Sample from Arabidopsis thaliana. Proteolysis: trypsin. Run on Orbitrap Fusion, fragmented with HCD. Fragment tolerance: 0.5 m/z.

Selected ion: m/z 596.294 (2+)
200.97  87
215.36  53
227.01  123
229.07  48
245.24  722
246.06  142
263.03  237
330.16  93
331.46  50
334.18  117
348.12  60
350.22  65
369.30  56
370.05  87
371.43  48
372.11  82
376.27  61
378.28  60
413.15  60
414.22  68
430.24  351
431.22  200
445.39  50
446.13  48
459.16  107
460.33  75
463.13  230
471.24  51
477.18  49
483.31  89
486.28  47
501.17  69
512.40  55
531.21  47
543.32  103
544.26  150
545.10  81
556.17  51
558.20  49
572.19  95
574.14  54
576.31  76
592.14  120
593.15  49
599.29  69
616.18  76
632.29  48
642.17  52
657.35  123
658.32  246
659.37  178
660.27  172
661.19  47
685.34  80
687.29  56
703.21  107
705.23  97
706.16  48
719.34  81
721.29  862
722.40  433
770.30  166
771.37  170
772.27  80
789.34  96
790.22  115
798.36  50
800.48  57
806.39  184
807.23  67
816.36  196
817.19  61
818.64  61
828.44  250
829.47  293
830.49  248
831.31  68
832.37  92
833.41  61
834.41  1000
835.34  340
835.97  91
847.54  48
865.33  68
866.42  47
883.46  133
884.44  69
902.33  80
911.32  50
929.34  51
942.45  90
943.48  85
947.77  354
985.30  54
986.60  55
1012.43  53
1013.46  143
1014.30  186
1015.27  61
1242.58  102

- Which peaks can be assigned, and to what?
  [(245.24, "y2"), (471.24, "y4"), (263.03, "b2"), (334.18, "b3"), (463.13, "b4"), (592.14, "b5"), (721.29, "b6"), (834.41, "b7"), (574.14, "b5-H2O"), (703.21, "b6-H2O"), (816.36, "b7-H2O"), (593.15, "b5 iso1"), (722.40, "b6 iso1"), (817.19, "b7-H2O iso1"), (835.34, "b7 iso1")]

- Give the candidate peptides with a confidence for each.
  DM[Oxidation]AEEELIIL
Conf.: firm
Next best: n/a

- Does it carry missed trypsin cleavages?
  No.

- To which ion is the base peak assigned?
  The annotation at m/z 834.41 is b7, which stands for the first 7 residues (DMAEEEL), charge 1+.